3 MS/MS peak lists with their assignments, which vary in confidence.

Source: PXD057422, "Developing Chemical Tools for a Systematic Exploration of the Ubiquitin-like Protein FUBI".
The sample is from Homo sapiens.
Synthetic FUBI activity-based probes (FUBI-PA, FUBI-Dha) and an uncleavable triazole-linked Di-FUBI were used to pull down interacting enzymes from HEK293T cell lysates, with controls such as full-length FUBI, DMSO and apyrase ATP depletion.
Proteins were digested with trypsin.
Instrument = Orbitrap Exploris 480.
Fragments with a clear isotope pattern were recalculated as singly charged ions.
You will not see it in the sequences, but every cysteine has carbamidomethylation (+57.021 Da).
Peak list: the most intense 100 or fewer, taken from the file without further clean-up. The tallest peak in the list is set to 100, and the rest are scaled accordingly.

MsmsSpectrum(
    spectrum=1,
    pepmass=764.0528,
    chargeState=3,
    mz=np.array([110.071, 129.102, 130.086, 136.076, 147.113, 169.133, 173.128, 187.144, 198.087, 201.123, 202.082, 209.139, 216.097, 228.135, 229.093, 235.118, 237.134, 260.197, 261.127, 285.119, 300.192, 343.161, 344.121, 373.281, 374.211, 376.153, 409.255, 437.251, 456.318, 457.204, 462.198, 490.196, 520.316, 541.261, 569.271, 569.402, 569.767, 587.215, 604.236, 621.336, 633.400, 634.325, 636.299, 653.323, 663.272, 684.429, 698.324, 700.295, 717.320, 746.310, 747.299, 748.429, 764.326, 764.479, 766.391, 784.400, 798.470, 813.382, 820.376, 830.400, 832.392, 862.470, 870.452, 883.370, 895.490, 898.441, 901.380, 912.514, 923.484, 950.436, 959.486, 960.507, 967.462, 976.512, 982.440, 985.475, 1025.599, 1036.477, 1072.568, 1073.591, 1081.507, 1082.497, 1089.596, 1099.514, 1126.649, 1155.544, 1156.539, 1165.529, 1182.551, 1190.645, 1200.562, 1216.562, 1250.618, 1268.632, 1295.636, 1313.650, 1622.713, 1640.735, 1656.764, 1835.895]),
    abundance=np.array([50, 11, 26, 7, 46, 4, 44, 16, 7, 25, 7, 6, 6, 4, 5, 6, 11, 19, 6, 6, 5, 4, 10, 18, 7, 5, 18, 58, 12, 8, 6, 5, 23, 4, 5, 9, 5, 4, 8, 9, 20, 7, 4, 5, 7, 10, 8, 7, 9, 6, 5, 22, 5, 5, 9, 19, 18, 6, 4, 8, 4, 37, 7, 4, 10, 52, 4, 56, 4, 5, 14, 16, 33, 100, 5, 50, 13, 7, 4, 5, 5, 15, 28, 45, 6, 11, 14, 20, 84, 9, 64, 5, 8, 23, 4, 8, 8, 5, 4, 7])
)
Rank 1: no reliable match
Precursor neutral mass: 2289.137 Da

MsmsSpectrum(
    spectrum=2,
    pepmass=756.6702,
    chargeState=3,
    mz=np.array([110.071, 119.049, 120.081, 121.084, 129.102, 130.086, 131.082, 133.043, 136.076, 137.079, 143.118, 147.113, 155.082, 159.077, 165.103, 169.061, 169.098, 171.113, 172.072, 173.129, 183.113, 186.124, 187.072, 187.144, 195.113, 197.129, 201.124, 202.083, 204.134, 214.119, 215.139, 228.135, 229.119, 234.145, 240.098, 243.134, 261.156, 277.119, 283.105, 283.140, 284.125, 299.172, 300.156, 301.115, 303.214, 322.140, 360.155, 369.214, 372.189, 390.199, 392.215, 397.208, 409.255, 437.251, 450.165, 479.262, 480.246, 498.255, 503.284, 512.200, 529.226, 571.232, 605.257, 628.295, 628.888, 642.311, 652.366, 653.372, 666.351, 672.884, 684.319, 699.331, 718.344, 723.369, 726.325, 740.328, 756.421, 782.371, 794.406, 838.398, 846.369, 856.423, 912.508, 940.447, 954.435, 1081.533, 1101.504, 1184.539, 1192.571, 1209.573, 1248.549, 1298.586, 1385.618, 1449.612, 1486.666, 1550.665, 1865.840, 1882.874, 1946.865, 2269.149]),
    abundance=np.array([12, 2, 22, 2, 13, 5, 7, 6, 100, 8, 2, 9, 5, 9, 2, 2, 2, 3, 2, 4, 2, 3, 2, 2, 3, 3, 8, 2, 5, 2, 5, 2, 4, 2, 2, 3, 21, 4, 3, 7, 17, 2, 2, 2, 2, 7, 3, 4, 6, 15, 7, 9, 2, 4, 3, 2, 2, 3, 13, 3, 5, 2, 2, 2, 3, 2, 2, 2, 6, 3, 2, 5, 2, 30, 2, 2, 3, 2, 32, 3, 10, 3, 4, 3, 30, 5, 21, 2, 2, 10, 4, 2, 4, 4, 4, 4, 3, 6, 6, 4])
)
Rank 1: SAYPGQ[Deamidated]ITSNM[Oxidation]FCAGYLEGGK
Probability: 95%
Protein match: Serine protease 1 (PRSS1, P00760)
Protein's organism: Bos taurus
Precursor neutral mass: 2266.989 Da
Stretches of unproven order: S1-A2, P4-Q6, S9-N10
Peak assignments:
m/z 136.076: imm(Y)
m/z 794.406: y8+
m/z 954.435: y9+
m/z 723.369: y7+
m/z 120.081: imm(F)
m/z 261.156: y3+
m/z 1101.504: y10+
m/z 284.125: int(PGQ[Deamidated])
m/z 390.199: y4+
m/z 503.284: y5+
m/z 129.102: y1-H2O+
m/z 147.113: y1+
m/z 397.208: int(PGQ[Deamidated]I)
m/z 159.077: b2+
m/z 137.079: imm(Y) 13C
m/z 322.140: b3+
m/z 131.082: y3++
m/z 666.351: y6+
m/z 372.189: y4-H2O+
m/z 1946.865: y18+
m/z 133.043: imm(C(cam))
m/z 1882.874: y18-CH4SO+
m/z 215.139: int(IT)
m/z 204.134: y2+
m/z 155.082: int(PG)
m/z 130.086: y1-NH3+
m/z 1385.618: y13-CH4SO+
m/z 1550.665: y14+
m/z 1486.666: y14-CH4SO+
m/z 1248.549: y11+
m/z 1449.612: y13+
m/z 197.129: int(IT-H2O)
m/z 243.134: int(Q[Deamidated]I)
m/z 498.255: int(PGQ[Deamidated]IT)
m/z 186.124: y2-H2O+
m/z 450.165: int(TSNM[Oxidation])
m/z 1184.539: y11-CH4SO+
m/z 121.084: imm(F) 13C
m/z 300.156: int(GQ[Deamidated]I)
m/z 187.144: int(IT-CO)
m/z 718.344: b7+
m/z 605.257: b6+
m/z 1298.586: y12-CH4SO+
m/z 202.083: int(SN)
m/z 187.072: int(GQ[Deamidated])

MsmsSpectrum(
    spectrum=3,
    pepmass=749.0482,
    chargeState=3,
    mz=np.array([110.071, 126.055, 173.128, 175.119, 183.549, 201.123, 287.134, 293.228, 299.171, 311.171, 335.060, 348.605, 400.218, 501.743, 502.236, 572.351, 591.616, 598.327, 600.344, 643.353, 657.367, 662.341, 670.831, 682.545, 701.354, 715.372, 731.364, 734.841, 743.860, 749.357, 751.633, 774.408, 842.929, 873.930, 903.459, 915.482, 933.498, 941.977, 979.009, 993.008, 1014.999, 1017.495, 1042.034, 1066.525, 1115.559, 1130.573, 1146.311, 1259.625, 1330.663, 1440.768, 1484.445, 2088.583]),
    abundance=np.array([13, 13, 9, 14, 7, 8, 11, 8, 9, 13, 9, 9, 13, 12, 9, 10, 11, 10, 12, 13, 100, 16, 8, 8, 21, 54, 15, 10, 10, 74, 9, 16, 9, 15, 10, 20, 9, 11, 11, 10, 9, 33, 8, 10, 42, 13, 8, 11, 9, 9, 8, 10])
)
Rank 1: ISQAVHAAHAEINEAGREVVGS
Probability: 99%
Protein match: Ovalbumin (SERPINB14, P01012)
Protein's organism: Gallus gallus
Precursor neutral mass: 2244.123 Da
Stretches of unproven order: Q3-A4, H6-H9, A15-V20, G21-S22
Peak assignments:
m/z 1115.559: b11+
m/z 1017.495: y10+
m/z 915.482: b9+
m/z 774.408: y8+
m/z 873.930: y17++
m/z 400.218: b4+
m/z 1130.573: y11+
m/z 311.171: b3-H2O+
m/z 110.071: imm(H)
m/z 287.134: int(SQA)
m/z 1259.625: y12+
m/z 903.459: y9+
m/z 1066.525: y21++
m/z 173.128: a2+
m/z 1330.663: y13+
m/z 299.171: int(QAV)
m/z 1042.034: b20++
m/z 201.123: b2+